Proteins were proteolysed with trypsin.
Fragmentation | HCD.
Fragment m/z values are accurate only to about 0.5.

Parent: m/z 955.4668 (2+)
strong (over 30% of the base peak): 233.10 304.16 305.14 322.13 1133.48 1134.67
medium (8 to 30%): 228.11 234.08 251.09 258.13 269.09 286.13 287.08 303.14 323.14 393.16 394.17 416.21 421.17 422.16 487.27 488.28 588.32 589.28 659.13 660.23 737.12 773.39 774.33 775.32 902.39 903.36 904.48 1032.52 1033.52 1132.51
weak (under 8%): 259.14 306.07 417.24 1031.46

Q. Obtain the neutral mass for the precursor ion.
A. The expression (m/z − 1.00728) × 2 evaluates to 1908.919 Da.

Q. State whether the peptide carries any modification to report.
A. Modifications to report: none.

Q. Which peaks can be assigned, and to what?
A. y2 (303.14), y3 (416.21), y4 (487.27), y5 (588.32), y7 (773.39), y8 (902.39), y9 (1031.46), y10 (1132.51), b2 (251.09), b3 (322.13), b4 (421.17), y2-NH3 (286.13), b2-H2O (233.10), b3-H2O (304.16), a4 (393.16), y3 13C (417.24)

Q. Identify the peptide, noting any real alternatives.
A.
1) YSAVQGTATEENATAIQR, probability 0.99

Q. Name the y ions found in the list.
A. y2, y3, y4, y5, y7, y8, y9 and y10.

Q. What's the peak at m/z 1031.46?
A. mz=1031.46; ion=y9; description=the last 9 residues (EENATAIQR), charge 1+

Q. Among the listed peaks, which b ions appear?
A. b2, b3 and b4.